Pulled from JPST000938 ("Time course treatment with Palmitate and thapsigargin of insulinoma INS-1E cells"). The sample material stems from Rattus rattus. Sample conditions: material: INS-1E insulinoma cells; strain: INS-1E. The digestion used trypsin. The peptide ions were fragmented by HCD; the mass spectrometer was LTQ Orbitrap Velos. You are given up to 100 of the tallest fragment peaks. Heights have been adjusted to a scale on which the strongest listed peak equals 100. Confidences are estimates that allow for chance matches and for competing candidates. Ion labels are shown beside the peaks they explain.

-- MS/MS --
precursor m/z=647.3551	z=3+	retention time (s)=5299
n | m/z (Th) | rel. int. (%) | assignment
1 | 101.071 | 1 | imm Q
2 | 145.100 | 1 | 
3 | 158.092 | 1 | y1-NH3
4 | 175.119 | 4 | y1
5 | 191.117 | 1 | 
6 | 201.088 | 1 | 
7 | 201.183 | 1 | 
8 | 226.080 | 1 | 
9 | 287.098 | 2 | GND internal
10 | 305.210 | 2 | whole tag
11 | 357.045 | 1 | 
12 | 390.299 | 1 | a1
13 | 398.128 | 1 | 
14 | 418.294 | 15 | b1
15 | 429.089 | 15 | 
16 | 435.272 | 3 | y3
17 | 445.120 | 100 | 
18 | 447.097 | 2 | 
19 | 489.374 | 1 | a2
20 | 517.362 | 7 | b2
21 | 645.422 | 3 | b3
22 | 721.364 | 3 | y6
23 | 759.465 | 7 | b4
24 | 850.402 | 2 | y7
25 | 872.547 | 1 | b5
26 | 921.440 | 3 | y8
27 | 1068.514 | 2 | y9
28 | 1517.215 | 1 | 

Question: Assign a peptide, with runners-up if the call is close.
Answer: [+304.2054]-LVQNLFAEGNDLFR
Probability: 0.99

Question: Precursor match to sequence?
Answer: The error is -1.8 ppm, given a calculated m/z of 647.3563.

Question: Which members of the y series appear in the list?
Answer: y1, y3, y6, y7, y8 and y9.

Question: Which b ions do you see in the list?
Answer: b1, b2, b3, b4 and b5.